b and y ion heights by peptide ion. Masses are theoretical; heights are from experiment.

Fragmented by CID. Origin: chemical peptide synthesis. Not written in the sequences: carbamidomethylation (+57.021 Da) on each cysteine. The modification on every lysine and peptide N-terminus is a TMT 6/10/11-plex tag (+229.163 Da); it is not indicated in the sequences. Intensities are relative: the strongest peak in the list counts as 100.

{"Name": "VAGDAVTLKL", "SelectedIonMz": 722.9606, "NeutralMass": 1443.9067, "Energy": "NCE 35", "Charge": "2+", "ions": [[329.239,29,"b1"],[400.276,16,"b2"],[401.784,3,"y5++"],[457.297,6,"b3"],[572.324,100,"b4"],[643.361,20,"b5"],[703.492,19,"y4"],[742.430,25,"b6"],[802.560,10,"y5"],[873.597,72,"y6"],[988.624,6,"y7"],[1045.646,19,"y8"],[1116.683,39,"y9"]]}

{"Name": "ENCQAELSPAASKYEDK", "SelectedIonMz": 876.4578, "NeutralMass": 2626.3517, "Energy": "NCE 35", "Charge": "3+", "ions": [[359.213,7,"b1"],[376.276,36,"y1"],[473.256,6,"b2"],[491.303,9,"y2"],[570.837,5,"y5++"],[614.353,9,"y6++"],[620.345,5,"y3"],[633.286,5,"b3"],[649.871,15,"y7++"],[685.390,3,"y8++"],[733.916,57,"y9++"],[761.345,14,"b4"],[777.432,25,"y10++"],[783.409,17,"y4"],[832.382,12,"b5"],[833.974,26,"y11++"],[898.496,9,"y12++"],[922.982,13,"b13++"],[934.014,8,"y13++"],[961.425,29,"b6"],[998.044,5,"y14++"],[1004.514,8,"b14++"],[1069.035,19,"b15++"],[1074.509,18,"b7"],[1078.059,10,"y15++"],[1126.549,100,"b16++"],[1135.080,17,"y16++"],[1140.667,4,"y5"],[1161.541,23,"b8"],[1227.698,24,"y6"],[1298.736,3,"y7"],[1329.631,2,"b10"],[1369.773,2,"y8"],[1400.668,4,"b11"],[1466.826,9,"y9"],[1487.700,2,"b12"],[1553.858,4,"y10"]]}

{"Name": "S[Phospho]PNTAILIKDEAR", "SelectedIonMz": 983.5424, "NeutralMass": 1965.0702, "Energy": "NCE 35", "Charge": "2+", "ions": [[375.199,25,"y3"],[397.169,29,"b1"],[480.787,2,"y6++"],[490.226,10,"y4"],[608.264,4,"b3"],[629.390,1,"y9++"],[709.312,4,"b4"],[736.935,5,"y11++"],[738.933,7,"b9++"],[780.349,5,"b5"],[785.462,100,"y12++"],[796.447,36,"b10++"],[847.484,61,"y5"],[860.968,7,"b11++"],[893.433,28,"b6"],[896.487,20,"b12++"],[960.568,19,"y6"],[1006.517,11,"b7"],[1073.652,31,"y7"],[1119.601,10,"b8"],[1186.736,16,"y8"],[1257.773,33,"y9"],[1358.820,9,"y10"],[1476.859,6,"b9"],[1569.916,72,"y12"],[1591.886,28,"b10"],[1720.929,15,"b11"],[1791.966,4,"b12"]]}